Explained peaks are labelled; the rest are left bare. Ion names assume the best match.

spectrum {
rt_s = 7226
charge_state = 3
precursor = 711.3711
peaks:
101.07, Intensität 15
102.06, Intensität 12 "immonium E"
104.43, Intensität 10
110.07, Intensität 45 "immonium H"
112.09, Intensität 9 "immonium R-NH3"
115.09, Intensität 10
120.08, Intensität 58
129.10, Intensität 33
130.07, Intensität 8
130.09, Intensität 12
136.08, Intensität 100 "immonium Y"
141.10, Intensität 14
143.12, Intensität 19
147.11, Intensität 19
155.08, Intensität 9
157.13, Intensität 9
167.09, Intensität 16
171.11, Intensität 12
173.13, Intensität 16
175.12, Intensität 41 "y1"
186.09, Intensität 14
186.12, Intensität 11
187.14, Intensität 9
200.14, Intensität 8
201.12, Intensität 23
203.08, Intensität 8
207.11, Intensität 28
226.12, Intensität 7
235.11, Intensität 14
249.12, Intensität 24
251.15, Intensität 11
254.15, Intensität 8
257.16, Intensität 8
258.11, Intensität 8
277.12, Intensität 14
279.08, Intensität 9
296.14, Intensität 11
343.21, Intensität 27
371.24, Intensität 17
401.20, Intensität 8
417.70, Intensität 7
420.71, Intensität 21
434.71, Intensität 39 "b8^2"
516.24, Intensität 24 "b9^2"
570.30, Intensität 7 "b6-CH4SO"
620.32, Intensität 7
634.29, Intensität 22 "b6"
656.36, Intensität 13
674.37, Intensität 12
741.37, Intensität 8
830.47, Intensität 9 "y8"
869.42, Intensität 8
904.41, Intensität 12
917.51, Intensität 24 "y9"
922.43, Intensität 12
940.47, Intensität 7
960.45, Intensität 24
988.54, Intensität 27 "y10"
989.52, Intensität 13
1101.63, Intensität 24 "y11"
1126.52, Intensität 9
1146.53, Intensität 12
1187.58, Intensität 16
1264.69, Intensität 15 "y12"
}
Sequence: RGM[Oxidation]VSSPHYLASGSGLEVLR, 90%
PTMs: oxidation on M3
Chemical formula: C91H150N28O29S
Calculated mass: 2131.0844 Da
Cleavages seen: 7 of 19
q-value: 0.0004
Source protein: Glutathione hydrolase proenzyme (ggt_1, A0ABR4RG73)
Protein positions: 18-37
Residues whose order the peaks leave open: R1-S6, P7-H8, G13-L19

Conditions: The analysed material came from Bordetella bronchiseptica. Experimental condition: material: cells; medium: Stainer-Scholte medium. Enzyme used for proteolysis: trypsin. What were the spectra measured on? Q Exactive.